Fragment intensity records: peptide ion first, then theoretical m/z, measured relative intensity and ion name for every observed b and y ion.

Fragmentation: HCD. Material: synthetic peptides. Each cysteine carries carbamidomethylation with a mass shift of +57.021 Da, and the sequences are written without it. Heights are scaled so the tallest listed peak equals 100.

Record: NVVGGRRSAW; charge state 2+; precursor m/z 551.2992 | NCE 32
205.097=14 = y(1)
214.119=100 = b(2)
276.134=4 = y(2)
313.187=19 = b(3)
370.220=19 = b(7)(2+)
395.209=5 = y(7)(2+)
413.736=22 = b(8)(2+)
444.744=19 = y(8)(2+)
449.254=30 = b(9)(2+)
494.278=8 = y(9)(2+)
519.267=9 = y(4)
583.331=4 = b(6)
789.411=15 = y(7)
888.480=24 = y(8)

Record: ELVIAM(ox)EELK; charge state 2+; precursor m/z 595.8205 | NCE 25
147.113=5 = y(1)
243.134=46 = b(2)
260.197=5 = y(2)
342.202=26 = b(3)
368.681=1 = y(6)(2+)
389.239=2 = y(3)
425.223=21 = y(7)(2+)
455.286=4 = b(4)
474.757=19 = y(8)(2+)
518.282=6 = y(4)
526.324=2 = b(5)
531.299=2 = y(9)(2+)
665.317=22 = y(5)
673.359=1 = b(6)
736.355=100 = y(6)
802.401=1 = b(7)
849.439=84 = y(7)
931.444=1 = b(8)
948.507=43 = y(8)
1044.528=1 = b(9)
1061.591=1 = y(9)

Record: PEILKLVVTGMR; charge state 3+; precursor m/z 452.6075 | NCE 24
175.119=3 = y(1)
227.103=31 = b(2)
232.618=4 = y(4)(2+)
282.152=4 = y(5)(2+)
291.186=1 = b(5)(2+)
306.159=2 = y(2)
331.686=3 = y(6)(2+)
340.187=21 = b(3)
347.729=14 = b(6)(2+)
363.181=29 = y(3)
388.228=1 = y(7)(2+)
397.263=37 = b(7)(2+)
446.797=11 = b(8)(2+)
452.276=29 = y(8)(2+)
453.271=85 = b(4)
464.229=95 = y(4)
497.321=2 = b(9)(2+)
508.818=11 = y(9)(2+)
563.297=100 = y(5)
565.360=39 = y(10)(2+)
581.366=15 = b(5)
629.881=42 = y(11)(2+)
662.365=40 = y(6)
694.450=14 = b(6)
775.449=17 = y(7)
793.518=10 = b(7)
892.587=2 = b(8)
903.544=5 = y(8)
1016.628=1 = y(9)

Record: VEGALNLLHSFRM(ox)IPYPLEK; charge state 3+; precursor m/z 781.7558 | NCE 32
147.113=55 = y(1)
229.118=100 = b(2)
276.155=43 = y(2)
286.140=82 = b(3)
325.181=11 = y(5)(2+)
357.177=40 = b(4)
389.239=14 = y(3)
486.292=79 = y(4)
746.408=49 = y(6)
767.398=18 = y(12)(2+)
823.940=34 = y(13)(2+)
880.482=13 = y(14)(2+)
929.488=54 = b(16)(2+)
937.503=63 = y(15)(2+)
994.045=19 = y(16)(2+)
1058.075=90 = y(18)(2+)
1122.596=17 = y(19)(2+)

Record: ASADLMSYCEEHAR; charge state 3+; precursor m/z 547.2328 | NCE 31
159.076=57 = b(2)
175.119=21 = y(1)
230.114=2 = b(3)
246.156=17 = y(2)
345.140=17 = b(4)
383.215=24 = y(3)
401.169=20 = y(6)(2+)
458.225=6 = b(5)
482.701=32 = y(7)(2+)
512.258=36 = y(4)
526.217=65 = y(8)(2+)
591.737=91 = y(9)(2+)
641.300=40 = y(5)
648.279=43 = y(10)(2+)
705.792=43 = y(11)(2+)
741.311=28 = y(12)(2+)
784.827=13 = y(13)(2+)
801.331=77 = y(6)
964.394=44 = y(7)
1051.426=100 = y(8)
1182.467=34 = y(9)
1295.551=3 = y(10)
1410.578=3 = y(11)